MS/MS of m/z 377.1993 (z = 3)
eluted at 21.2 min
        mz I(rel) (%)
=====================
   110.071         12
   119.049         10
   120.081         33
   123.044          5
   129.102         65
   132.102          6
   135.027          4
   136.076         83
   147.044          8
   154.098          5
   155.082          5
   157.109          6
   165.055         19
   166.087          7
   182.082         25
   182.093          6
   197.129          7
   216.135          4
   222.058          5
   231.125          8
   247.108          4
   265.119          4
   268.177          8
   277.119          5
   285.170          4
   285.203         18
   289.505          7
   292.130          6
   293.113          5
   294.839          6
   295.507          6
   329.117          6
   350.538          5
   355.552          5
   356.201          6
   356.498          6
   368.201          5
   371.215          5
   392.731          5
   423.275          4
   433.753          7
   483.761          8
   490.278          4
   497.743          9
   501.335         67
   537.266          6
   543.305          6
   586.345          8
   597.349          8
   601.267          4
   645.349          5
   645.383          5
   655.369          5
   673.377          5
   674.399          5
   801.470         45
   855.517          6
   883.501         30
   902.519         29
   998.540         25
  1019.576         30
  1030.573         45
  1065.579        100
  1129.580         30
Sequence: RKPFGSKM(ox)Y
Certainty: confident, 99%
Other contenders: none close
PTMs: oxidation on M8 | Elemental formula: C51H80N14O13S | Monoisotopic mass: 1128.5750 Da | Share of listed intensity explained: 32% | Order not shown by the fragments: R1-K2, P3-F4
Ions assigned: 120.081 is immonium F, 136.076 is immonium Y, 182.082 is y1, 265.119 is y2-CH4SO, 268.177 is b2-NH3, 285.203 is b2, 292.130 is y5-H2O²⁺, 329.117 is y2, 392.731 is b7-NH3²⁺, 537.266 is y5-CH4SO, 586.345 is b5, 601.267 is y5, 645.383 is a6, 655.369 is b6-H2O, 673.377 is b6, 801.470 is b7, 1129.580 is precursor

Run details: Species: Homo sapiens. Sample details: material: primary tumor tissue (colon); clinical group: colorectal adenocarcinoma; extract: HLA class I peptides (W6/32 immunoprecipitation). Measurement was carried out with no protease digestion. The peptides were measured on Orbitrap Ascend.